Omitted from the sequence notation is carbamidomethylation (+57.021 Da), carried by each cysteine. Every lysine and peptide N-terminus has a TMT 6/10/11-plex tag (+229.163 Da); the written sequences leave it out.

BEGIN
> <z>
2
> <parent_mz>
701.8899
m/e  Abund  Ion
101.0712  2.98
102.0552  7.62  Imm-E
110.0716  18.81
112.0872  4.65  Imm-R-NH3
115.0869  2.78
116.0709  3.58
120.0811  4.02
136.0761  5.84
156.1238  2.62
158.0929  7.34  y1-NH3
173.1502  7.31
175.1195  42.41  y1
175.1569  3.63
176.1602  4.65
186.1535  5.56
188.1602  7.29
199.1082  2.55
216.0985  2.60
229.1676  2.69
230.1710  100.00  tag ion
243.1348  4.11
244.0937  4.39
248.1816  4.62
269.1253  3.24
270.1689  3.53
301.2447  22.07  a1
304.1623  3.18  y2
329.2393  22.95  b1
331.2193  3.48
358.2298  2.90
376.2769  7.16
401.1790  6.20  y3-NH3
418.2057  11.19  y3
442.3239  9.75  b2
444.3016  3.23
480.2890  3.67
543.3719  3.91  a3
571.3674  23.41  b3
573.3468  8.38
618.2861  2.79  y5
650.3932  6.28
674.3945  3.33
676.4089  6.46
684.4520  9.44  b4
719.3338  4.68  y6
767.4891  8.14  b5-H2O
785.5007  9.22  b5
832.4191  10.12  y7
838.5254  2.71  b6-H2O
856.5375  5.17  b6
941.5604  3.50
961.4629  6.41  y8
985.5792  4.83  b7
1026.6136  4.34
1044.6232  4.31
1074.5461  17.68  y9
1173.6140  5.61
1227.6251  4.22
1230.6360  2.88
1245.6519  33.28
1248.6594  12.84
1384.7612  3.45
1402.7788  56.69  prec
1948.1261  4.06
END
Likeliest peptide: VLELTAENER
Confidence: 0.99
Mods: only the fixed ones; Precursor mass error: -1.0 ppm; Share of listed intensity explained: 65%; Bonds covered: 9 of 9; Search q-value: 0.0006; Source protein: CCAAT/enhancer-binding protein beta (CEBPB, P17676); Location: 303-312; Protein's organism: Homo sapiens; Observed mass: 1401.765 Da

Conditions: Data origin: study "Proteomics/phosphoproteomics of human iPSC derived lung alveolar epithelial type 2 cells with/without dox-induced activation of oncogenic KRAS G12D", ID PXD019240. The sample was obtained from Homo sapiens. The sample: strain: iPSC line with NKX2-1 GFP and SFTPC tdTomato reporters; material: iPSC-derived alveolar epithelial type 2 cells; genotype: doxycycline-inducible KRAS G12D in AAVS1; extract: whole proteome; tmt mix: doxycycline vs vehicle. Protease used: trypsin. Source instrument: Q Exactive HF-X. These are deconvoluted peaks, so an ion of higher charge, the precursor included, can appear at its 1+ m/z.